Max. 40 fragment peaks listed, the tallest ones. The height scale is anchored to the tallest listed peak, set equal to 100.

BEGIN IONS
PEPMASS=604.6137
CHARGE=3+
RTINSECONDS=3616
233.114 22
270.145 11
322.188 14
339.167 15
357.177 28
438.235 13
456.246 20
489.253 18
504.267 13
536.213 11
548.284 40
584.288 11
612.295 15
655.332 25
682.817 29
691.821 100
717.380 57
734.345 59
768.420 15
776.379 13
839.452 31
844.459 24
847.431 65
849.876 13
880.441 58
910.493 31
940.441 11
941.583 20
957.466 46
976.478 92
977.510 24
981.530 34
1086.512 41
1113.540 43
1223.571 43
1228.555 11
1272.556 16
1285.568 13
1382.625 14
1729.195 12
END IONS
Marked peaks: 322.19 is y2, 548.28 is y4, 339.17 is y5++, 734.35 is y6, 847.43 is y7, 976.48 is y8, 1113.54 is y9, 1228.56 is y10, 1285.57 is y11, 1382.63 is y12, 691.82 is y12++, 849.88 is y15++, 682.82 is y12-H2O++, 536.21 is internal PGDHE
Possible identities: {"ISDNPGDHELGEPEFR": "very high"}
Molecular formula: C77H114N22O29 | Precursor mass error: +3.9 ppm | Matched intensity: 44% | Cleavages seen: 11 of 15 | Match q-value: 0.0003 | From protein: Adipocyte enhancer-binding protein 1 (Aebp1, Q640N1) | Protein positions: 595-610 | Termini: one end was not made by the enzyme | Residues whose order the peaks leave open: S2-N4, P13-E14, F15-R16

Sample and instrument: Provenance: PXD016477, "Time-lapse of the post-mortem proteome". Source species: Mus musculus. Sample conditions: strain: CBB6F1; material: mandible (dentary); genotype: wild type; treatment: post-mortem at 21 °C; time: 24 h post-mortem. The digest was prepared with trypsin. Instrument: Q Exactive.